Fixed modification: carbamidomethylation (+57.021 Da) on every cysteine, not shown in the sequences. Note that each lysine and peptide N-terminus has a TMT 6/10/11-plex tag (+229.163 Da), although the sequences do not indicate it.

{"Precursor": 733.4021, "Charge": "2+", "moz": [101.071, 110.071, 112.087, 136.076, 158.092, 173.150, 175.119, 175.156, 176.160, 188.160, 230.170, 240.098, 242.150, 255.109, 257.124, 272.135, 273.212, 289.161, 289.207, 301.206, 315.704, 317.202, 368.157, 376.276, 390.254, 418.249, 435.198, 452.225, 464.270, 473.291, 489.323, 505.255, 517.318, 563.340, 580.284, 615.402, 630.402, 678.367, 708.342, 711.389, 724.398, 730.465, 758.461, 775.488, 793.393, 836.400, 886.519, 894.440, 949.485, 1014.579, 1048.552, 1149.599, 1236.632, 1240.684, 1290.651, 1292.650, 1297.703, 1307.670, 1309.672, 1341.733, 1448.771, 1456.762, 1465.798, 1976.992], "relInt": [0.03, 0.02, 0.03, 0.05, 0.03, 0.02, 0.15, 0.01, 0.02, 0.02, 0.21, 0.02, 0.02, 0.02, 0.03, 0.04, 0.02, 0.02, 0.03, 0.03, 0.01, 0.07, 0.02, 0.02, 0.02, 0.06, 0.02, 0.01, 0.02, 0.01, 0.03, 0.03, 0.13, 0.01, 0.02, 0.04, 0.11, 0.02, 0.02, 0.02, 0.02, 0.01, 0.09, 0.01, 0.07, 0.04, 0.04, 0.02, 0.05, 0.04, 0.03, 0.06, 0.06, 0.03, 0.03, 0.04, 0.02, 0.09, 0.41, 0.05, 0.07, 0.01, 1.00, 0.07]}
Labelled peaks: 175.119 y1; 289.161 y2; 452.225 y3; 580.284 y4; 708.342 y5; 836.400 y6; 949.485 y7; 1048.552 y8; 1149.599 y9; 317.202 b1; 418.249 b2; 517.318 b3; 630.402 b4; 758.461 b5; 886.519 b6; 1014.579 b7; 158.092 y1-NH3; 272.135 y2-NH3; 435.198 y3-NH3; 289.207 a1; 390.254 a2; 489.323 a3; 730.465 a5; 724.398 p-H2O++; 1465.798 p; 101.071 imm Q; 112.087 imm R-NH3; 136.076 imm Y; 230.170 intact tag
Leading candidate: STVLQQQYNR (99%)
Formula: C60[13C]4H105N18[15N]O20 | Monoisotopic mass: 1464.7888 Da | Error: +0.6 ppm | Cleavages seen: 9 of 9 | Protein's organism: Homo sapiens | Precursor neutral mass: 1464.790 Da

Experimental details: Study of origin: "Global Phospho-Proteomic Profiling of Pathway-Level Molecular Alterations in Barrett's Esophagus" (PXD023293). Taxon: Homo sapiens. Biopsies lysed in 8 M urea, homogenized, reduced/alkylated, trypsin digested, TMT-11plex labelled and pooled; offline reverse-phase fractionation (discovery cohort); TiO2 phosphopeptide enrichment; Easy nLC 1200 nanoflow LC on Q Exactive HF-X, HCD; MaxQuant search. Sample details: material: esophageal biopsy; multiplexed: Barrett's esophagus, paired adjacent normal and non-Barrett's control biopsies. The digesting enzyme was trypsin. Mass spectrometer: Q Exactive HF-X. Where isotope peaks gave a fragment's charge, it was converted to its singly charged m/z.